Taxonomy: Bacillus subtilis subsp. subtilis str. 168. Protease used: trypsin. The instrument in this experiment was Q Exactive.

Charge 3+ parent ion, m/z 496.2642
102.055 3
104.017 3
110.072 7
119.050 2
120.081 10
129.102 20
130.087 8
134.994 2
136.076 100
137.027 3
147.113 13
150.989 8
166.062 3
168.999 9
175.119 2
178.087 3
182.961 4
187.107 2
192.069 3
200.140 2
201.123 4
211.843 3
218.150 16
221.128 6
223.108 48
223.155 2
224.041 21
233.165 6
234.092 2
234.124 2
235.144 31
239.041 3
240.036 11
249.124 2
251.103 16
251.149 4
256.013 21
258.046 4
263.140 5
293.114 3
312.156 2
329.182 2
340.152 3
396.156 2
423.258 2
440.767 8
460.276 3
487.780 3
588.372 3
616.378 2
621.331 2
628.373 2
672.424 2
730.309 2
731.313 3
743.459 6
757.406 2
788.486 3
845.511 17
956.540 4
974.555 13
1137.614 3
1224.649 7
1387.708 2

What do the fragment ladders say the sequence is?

The precursor sits at m/z 496.2642 with charge 3+, so the neutral mass is 1485.771 Da.

The y ladder begins at 19.018 (water plus a proton) and is read from the C-terminus:
y1 147.113: +128.095 = K
y2 218.150: +71.037 = A
y4 460.276: +242.126 = a gap consistent with E + L/I, or K + N
y5 588.372: +128.096 = K
y7 788.486: +200.114 = a gap consistent with L/I + S, or T + V
y8 845.511: +57.025 = G
y9 974.555: +129.044 = E
y10 1137.614: +163.059 = Y
y11 1224.649: +87.035 = S
y12 1387.708: +163.059 = Y
Intact peptide (MH+) less the final y ion: 99.07 = V

Sequence with mass gaps: VYSYEG[gap 200.114]K[gap 242.126]AK.

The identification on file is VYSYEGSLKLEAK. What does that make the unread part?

- SL: calculated 200.116, observed 200.114
- LE: calculated 242.127, observed 242.126
Calculated mass 1485.772 Da; observed 1485.771 Da.

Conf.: secure
Assigned peaks: 102.055 is immonium E, 129.102 is y1-H2O+, 130.087 is y1-NH3+, 136.076 is immonium Y, 147.113 is y1+, 200.140 is y2-H2O+, 201.123 is y2-NH3+, 218.150 is y2+, 223.108 is internal-YS-CO, 235.144 is a2+, 251.103 is internal-YS, 263.140 is b2+, 293.114 is internal-YE, 329.182 is y3-H2O+, 423.258 is y8++, 460.276 is y4+, 487.780 is y9++, 588.372 is y5+, 788.486 is y7+, 845.511 is y8+, 956.540 is y9-H2O+, 974.555 is y9+, 1137.614 is y10+, 1224.649 is y11+, 1387.708 is y12+